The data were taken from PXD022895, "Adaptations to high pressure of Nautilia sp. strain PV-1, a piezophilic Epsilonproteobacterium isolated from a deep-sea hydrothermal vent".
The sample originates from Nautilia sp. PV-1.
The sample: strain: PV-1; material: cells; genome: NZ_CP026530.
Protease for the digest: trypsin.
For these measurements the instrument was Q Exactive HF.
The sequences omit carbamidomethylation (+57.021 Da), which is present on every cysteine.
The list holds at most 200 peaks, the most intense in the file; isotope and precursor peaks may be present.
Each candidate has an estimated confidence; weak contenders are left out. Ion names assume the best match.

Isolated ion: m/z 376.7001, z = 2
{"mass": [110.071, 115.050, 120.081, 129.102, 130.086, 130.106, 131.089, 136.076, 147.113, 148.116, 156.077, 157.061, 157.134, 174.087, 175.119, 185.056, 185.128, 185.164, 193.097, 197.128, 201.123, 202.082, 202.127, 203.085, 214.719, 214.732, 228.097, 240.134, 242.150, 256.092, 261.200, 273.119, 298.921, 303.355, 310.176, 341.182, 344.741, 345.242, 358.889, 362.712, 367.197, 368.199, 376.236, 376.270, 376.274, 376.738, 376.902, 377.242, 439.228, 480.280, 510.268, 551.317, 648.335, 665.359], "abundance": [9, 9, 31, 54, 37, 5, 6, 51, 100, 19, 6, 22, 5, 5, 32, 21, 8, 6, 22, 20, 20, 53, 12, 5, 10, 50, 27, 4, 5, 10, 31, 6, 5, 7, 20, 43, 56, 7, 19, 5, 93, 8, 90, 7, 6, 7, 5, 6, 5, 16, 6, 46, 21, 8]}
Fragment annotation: 147.113 [y1]; 310.176 [y2]; 367.197 [y3]; 480.280 [y4]; 551.317 [y5]; 665.359 [y6]; 202.082 [b2]; 273.119 [b3]; 129.102 [y1-H2O]; 130.086 [y1-NH3]; 648.335 [y6-NH3]; 185.056 [b2-NH3]; 256.092 [b3-NH3]; 174.087 [a2]; 157.134 [int(AL-CO)]; 185.128 [int(AL)]; 242.150 [int(ALG)]; 136.076 [imm Y]; 130.106 [y1-H2O M+1]; 131.089 [y1-NH3 M+1]; 148.116 [y1 M+1]; 203.085 [b2 M+1]; 368.199 [y3 M+1]
Possible identities:
1. SNALGYK, 99%
Theoretical neutral mass: 751.3865 Da | Precursor error: -1.1 ppm | Explained intensity: 51% | Bond coverage: 6 of 6 | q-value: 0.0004 | Protein: Prokaryotic N-terminal methylation motif domain protein (NAMH_1378, B9L5Y3) | Location: 48-54 | Order not shown by the fragments: none